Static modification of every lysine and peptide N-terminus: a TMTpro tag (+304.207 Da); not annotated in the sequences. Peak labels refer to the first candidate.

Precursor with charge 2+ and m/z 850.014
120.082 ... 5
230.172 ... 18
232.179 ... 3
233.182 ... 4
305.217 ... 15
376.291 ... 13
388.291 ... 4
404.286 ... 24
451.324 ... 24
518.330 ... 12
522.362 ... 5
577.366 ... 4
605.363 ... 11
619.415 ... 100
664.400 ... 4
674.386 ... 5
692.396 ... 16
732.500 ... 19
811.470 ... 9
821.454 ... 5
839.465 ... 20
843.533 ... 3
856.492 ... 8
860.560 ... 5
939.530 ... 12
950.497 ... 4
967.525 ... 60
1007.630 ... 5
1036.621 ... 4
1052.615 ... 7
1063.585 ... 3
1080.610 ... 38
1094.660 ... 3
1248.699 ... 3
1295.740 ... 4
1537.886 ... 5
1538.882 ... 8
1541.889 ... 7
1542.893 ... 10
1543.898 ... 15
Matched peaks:
451.32: y1 +K
522.36: y2 +A
619.42: y3 +P
732.50: y4 +L
860.56: y5 +Q
1007.63: y6 +F
1094.66: y7 +S
1295.74: y9 +NS
404.29: b1 +V
518.33: b2 +N
605.36: b3 +S
692.40: b4 +S
839.47: b5 +F
967.53: b6 +Q
1080.61: b7 +L
1248.70: b9 +PA
843.53: y5-NH3
674.39: b4-H2O
821.45: b5-H2O
950.50: b6-NH3
1063.59: b7-NH3
376.29: a1
577.37: a3
664.40: a4
811.47: a5
939.53: a6
1052.62: a7
120.08: imm F
305.22: tag ion
Sequence: VNSSFQLPAK, very high, 99%
Molecular formula: C65[13C]14H129N15[15N]4O21
Backbone bonds with an ion: 9 of 9
Protein: Phosphatidylinositol 4,5-bisphosphate 5-phosphatase A (Inpp5j, P59644)
Residues: 37-46
Observed mass: 1698.013 Da

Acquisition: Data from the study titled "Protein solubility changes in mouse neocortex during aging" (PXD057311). Source organism: Mus musculus. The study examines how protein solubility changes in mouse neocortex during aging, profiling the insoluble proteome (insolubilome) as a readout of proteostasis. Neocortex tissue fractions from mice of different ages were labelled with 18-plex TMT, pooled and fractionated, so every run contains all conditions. Sample conditions: run type: fraction series; material: neocortex; fraction: basic pH fraction 20. Cleavage enzyme: trypsin. Fragment spectra were generated by HCD and measured on Orbitrap Exploris 480.